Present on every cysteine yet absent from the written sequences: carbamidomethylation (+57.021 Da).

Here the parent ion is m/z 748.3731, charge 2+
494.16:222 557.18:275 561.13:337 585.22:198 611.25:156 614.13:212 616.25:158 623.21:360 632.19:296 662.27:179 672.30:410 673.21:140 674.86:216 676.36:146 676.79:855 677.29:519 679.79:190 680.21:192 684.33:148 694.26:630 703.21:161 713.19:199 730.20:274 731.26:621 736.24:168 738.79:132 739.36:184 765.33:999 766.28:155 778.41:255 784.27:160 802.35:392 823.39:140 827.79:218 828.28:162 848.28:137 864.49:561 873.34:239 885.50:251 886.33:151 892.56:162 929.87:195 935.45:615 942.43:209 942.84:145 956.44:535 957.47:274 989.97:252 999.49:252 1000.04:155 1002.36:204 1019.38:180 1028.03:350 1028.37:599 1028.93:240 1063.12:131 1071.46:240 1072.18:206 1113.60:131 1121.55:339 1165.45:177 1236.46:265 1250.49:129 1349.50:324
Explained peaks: 494.16 [y4]; 623.21 [y5]; 694.26 [y6]; 765.33 [y7]; 864.49 [y8]; 935.45 [y9]; 1121.55 [y10]; 1250.49 [y11]; 561.13 [b5]; 632.19 [b6]; 731.26 [b7]; 802.35 [b8]; 873.34 [b9]; 1002.36 [b10]; 1165.45 [b11]; 1236.46 [b12]; 1349.50 [b13]; 677.29 [y6-NH3]; 614.13 [b6-H2O]; 713.19 [b7-H2O]; 784.27 [b8-H2O]; 739.36 [p-H2O²⁺]; 766.28 [y7 isotope]
Proposed peptide: SSAEWAVAAEYAIK
Probability correct: 99%
Formula: C68H102N16O22 | Calculated mass: 1494.7355 Da | Error: -2.5 ppm | Intensity explained: 46% | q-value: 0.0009 | Measured neutral mass: 1494.732 Da | Termini: one end was not made by the enzyme | Residues whose order the peaks leave open: S1-A3

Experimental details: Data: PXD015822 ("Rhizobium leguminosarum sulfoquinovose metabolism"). The biological material was derived from Rhizobium cf. leguminosarum. The study examines how Rhizobium leguminosarum metabolises sulfoquinovose by comparing whole-cell proteomes of cultures grown with and without sulfoquinovose. Five biological replicates per growth condition were analysed by label-free quantification. Sample conditions: material: whole cell lysate; treatment: sulfoquinovose. The protease here was trypsin. MS2 spectra: CID, acquired on LTQ Orbitrap Elite. Expect fragment mass errors of up to 0.5 m/z.